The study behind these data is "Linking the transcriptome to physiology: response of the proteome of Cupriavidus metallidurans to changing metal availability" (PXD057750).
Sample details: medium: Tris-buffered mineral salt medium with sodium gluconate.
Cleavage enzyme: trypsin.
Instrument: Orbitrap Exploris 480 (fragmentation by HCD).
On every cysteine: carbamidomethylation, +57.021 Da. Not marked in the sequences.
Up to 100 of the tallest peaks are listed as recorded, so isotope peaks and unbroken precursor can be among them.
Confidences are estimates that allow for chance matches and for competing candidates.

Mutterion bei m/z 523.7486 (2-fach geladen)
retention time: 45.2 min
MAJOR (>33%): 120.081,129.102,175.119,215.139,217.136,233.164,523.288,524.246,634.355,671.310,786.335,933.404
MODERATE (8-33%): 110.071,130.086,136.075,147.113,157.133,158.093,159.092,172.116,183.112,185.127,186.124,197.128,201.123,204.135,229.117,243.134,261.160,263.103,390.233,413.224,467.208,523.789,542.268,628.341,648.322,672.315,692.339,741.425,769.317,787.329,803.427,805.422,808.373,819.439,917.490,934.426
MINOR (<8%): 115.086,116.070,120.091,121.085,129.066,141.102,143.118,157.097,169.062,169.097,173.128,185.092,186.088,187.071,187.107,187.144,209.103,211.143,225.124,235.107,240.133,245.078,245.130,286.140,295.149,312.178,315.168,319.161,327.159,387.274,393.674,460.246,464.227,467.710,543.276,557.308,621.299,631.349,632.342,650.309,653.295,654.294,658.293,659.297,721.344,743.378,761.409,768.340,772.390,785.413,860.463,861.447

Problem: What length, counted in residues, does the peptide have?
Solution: 8 residues in total.

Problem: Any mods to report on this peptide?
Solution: Modifications to report: none.

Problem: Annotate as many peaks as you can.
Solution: 175.12 [y1], 312.18 [y2], 413.22 [y3], 542.27 [y4], 671.31 [y5], 786.34 [y6], 393.67 [y6++], 933.40 [y7], 467.21 [y7++], 261.16 [b2], 158.09 [y1-NH3], 295.15 [y2-NH3], 653.30 [y5-H2O], 769.32 [y6-NH3], 233.16 [a2], 110.07 [immonium H], 120.08 [immonium F], 121.09 [immonium F 13C], 467.71 [y7++ 13C], 543.28 [y4 13C], 672.32 [y5 13C]

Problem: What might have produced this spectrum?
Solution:
  IFDEETHR	secure

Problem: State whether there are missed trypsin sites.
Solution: Missed cleavages: none.

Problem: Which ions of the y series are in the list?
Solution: y1, y2, y3, y4, y5, y6 and y7.

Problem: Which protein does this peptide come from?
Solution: Dihydrolipoyl dehydrogenase (lpdA, Q1LP41), residues 520 to 527.